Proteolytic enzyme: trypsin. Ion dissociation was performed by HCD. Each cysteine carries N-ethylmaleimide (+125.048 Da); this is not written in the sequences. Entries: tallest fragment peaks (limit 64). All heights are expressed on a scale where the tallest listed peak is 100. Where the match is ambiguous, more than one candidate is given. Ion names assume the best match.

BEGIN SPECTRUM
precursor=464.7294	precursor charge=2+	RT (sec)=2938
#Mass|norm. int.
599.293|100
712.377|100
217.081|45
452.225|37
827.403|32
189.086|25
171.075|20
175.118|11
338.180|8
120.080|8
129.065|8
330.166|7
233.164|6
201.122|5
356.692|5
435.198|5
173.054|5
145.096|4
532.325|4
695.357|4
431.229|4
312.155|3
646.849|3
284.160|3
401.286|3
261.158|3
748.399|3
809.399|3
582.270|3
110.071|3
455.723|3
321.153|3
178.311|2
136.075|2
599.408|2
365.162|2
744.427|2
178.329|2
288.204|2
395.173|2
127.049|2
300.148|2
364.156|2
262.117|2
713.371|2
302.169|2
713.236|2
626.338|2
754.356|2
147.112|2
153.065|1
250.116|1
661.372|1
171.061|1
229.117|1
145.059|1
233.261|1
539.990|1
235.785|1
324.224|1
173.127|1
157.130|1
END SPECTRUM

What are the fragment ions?
ion	m/z
immonium F	120.080
immonium Y	136.075
y1	175.118
a2	189.086
int. DL-CO	201.122
b2	217.081
int. DL	229.117
int. LF-CO	233.164
int. LF	261.158
int. FN	262.117
y4++	300.148
a3	302.169
b3-H2O	312.155
y2-NH3	321.153
b3	330.166
y2	338.180
y5++	356.692
y3-NH3	435.198
y3	452.225
precursor-H2O++	455.723
y4-NH3	582.270
y4	599.293
y5-NH3	695.357
y5	712.377
y6-H2O	809.399
y6	827.403

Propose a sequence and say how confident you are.
TDLFNYR (0.99)

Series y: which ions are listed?
y1, y2, y3, y4, y5 and y6.

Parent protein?
BY PROTMAP: gi|472580751|gb|EMS18529.1| myosin regulatory light chain 9 [Rhodosporidium toruloides NP11] gi|647402977|emb|CDR49165.1| RHTO0S23e02058g1_1 [Rhodosporidium toruloides] (FGENESH: predicted gene_1.12, A0A0K3CAH7, Rhodotorula toruloides), residues 183 to 189; the same sequence is also encoded elsewhere (other genes: 3).

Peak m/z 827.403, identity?
You are looking at y6 at m/z 827.403, which corresponds to the last 6 residues (DLFNYR), charge 1+.

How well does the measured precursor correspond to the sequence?
Calculation gives m/z 464.7298, hence an error of -0.8 ppm.